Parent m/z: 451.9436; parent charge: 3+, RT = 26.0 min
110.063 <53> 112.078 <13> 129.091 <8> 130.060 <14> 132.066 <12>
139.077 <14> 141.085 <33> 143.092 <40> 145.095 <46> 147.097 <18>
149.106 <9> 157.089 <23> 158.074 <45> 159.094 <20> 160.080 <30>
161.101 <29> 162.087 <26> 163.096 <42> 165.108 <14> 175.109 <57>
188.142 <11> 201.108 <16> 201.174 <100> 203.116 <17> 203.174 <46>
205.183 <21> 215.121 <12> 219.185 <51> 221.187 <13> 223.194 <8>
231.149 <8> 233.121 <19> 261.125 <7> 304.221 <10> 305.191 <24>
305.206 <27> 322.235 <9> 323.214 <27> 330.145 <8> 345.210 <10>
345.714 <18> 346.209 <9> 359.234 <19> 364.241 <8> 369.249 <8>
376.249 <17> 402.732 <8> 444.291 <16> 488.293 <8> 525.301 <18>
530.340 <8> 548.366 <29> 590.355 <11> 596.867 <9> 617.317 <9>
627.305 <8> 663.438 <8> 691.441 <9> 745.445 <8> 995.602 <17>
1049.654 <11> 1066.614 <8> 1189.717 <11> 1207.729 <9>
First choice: (itraq8)-VFIFPSALR
Reliability: about even
Observed mass: 1352.809 Da
Identified fragments: 359.234 -> y3; 995.602 -> b6; 1066.614 -> b7

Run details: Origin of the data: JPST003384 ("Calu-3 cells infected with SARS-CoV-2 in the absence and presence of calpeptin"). The sample comes from Homo sapiens. Recorded for this sample: strain: Calu-3; material: cells. The digestion used trypsin. The measurements were made on TripleTOF 5600.